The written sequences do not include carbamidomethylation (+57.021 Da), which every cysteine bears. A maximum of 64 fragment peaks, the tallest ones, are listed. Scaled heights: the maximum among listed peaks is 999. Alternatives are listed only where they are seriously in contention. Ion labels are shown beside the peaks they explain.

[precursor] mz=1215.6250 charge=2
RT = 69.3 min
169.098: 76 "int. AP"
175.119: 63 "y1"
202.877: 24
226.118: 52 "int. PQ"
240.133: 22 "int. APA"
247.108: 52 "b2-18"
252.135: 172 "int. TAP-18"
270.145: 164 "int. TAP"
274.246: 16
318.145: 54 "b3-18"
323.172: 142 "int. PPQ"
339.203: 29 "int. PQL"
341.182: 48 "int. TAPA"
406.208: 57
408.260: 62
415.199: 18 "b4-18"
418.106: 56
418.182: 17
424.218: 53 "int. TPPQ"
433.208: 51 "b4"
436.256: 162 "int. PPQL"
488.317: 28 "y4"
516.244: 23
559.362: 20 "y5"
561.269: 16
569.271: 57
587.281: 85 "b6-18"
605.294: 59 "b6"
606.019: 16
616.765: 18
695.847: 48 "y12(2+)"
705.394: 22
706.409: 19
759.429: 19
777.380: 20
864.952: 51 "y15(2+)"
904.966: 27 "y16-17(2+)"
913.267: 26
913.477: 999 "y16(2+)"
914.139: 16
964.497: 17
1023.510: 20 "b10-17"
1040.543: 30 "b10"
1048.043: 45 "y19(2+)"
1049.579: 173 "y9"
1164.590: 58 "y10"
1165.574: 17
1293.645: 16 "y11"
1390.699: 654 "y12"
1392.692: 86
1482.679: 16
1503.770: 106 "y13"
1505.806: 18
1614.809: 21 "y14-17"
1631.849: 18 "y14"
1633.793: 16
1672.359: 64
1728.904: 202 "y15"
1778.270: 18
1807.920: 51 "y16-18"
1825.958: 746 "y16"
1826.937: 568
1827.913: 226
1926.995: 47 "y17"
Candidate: YTAPATPPQLPEDNQTFASLLR, probability 99%
Formula: C109H168N28O35; Bond coverage: 14 of 21; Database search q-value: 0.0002; Protein: RH13070p (mRpS28, Q8SX15); Taxon: Drosophila melanogaster

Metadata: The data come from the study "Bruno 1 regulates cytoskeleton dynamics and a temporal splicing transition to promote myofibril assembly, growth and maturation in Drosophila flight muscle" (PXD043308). Sample: Drosophila melanogaster. The sample: material: flight muscle. For digestion, trypsin was used. MS2 spectra: HCD, acquired on Q Exactive HF.